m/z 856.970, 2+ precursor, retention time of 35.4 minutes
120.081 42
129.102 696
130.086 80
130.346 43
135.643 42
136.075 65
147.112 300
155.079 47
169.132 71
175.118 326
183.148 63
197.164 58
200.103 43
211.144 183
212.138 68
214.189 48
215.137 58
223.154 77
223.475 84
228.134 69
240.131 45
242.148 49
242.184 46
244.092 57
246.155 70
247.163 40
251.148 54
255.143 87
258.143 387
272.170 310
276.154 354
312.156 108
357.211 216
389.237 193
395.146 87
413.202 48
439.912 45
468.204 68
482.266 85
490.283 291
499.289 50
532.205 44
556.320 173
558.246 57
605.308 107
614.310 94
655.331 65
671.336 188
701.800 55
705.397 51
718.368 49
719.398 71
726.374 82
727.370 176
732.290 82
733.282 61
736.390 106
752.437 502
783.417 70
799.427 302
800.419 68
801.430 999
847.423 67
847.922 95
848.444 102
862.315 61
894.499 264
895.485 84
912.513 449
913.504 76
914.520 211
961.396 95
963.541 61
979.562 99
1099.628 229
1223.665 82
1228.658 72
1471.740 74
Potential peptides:
* KIDQEGKIPVDTLEK (99%)
Mods: none; Formula: C75H129N19O26; Bonds covered: 12 of 14; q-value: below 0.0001; Measured neutral mass: 1711.925 Da
Labelled peaks: y1 at 147.112 | y2 at 276.154 | y3 at 389.237 | y4 at 490.283 | y5 at 605.308 | y7 at 801.430 | y8 at 914.520 | y10 at 1099.628 | y11 at 1228.658 | y13 at 1471.740 | y13(2+) at 736.390 | b2 at 242.184 | b3 at 357.211 | b5 at 614.310 | b6 at 671.336 | b7 at 799.427 | b8 at 912.513 | b11 at 1223.665 | b13(2+) at 719.398 | y1-H2O at 129.102 | y1-NH3 at 130.086 | y2-H2O at 258.143 | y7-H2O at 783.417 | y13-H2O(2+) at 727.370 | b8-H2O at 894.499 | b8-NH3 at 895.485 | a2 at 214.189 | internal IP-CO at 183.148 | internal IP at 211.144 | internal TL at 215.137 | internal DQ at 244.092 | internal PVD at 312.156 | internal PVDT at 413.202

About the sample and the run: Sample: Mus musculus. Protein digestion was performed with trypsin. Fragmentation by HCD; spectra measured on Q Exactive HF.